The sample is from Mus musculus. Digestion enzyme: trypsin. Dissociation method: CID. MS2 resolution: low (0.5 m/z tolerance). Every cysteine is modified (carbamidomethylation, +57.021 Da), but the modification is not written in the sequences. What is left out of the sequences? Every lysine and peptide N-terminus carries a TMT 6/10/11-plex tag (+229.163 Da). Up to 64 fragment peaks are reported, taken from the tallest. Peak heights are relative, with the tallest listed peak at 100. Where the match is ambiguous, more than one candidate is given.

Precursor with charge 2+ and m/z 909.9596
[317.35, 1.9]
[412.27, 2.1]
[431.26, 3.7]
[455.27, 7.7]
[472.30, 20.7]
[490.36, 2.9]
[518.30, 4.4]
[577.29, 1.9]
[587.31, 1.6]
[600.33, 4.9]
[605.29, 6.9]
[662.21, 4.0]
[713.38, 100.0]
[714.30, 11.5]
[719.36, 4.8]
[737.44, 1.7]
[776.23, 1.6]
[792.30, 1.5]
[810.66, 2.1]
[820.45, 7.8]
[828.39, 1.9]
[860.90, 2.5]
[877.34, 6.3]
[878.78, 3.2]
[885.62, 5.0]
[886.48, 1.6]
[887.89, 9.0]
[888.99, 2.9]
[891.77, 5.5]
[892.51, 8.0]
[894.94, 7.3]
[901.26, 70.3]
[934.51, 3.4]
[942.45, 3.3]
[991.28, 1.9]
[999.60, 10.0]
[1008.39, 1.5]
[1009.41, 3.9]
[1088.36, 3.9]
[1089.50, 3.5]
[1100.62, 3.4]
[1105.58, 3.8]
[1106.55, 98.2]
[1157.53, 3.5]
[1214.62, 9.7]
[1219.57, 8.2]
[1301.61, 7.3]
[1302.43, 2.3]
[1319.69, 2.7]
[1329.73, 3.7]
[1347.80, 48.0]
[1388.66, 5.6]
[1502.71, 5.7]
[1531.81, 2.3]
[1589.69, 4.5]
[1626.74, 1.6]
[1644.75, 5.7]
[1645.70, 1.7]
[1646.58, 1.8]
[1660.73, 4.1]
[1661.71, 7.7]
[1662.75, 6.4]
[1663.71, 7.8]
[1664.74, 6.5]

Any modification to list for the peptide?
No, there is none to report.

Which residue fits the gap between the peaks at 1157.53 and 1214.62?
gap=57.09; residue=glycine (G); residue mass=57.02

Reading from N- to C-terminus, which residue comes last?
R (arginine).

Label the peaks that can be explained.
  431.26 b2
  455.27 y4-NH3
  472.30 y4
  490.36 a3
  518.30 b3
  577.29 a4
  587.31 b4-H2O
  600.33 y5
  605.29 b4
  662.21 b5
  713.38 y6
  714.30 y6 13C
  719.36 b6
  820.45 b7
  828.39 y7
  877.34 b8
  885.62 y8
  886.48 y8 13C
  901.26 precursor-H2O++
  934.51 b9
  942.45 y9
  999.60 y10
  1100.62 y11
  1106.55 b11
  1157.53 y12
  1214.62 y13
  1219.57 b12
  1301.61 y14
  1302.43 y14 13C
  1319.69 a13
  1329.73 b13-H2O
  1347.80 b13
  1388.66 y15
  1502.71 y16
  1531.81 b15
  1644.75 b16
  1645.70 b16 13C

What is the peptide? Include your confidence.
SNSSGGTGGGDLQPSLR
Match confidence: 0.99

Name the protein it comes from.
Ankyrin repeat domain 50 (Ankrd50, F7BE84), residues 1098 to 1114.

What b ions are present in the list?
b2, b3, b4, b5, b6, b7, b8, b9, b11, b12, b13, b15 and b16.

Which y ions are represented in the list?
y4, y5, y6, y7, y8, y9, y10, y11, y12, y13, y14, y15 and y16.

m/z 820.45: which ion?
The signal at m/z 820.45 corresponds to b7, namely the first 7 residues (SNSSGGT), charge 1+.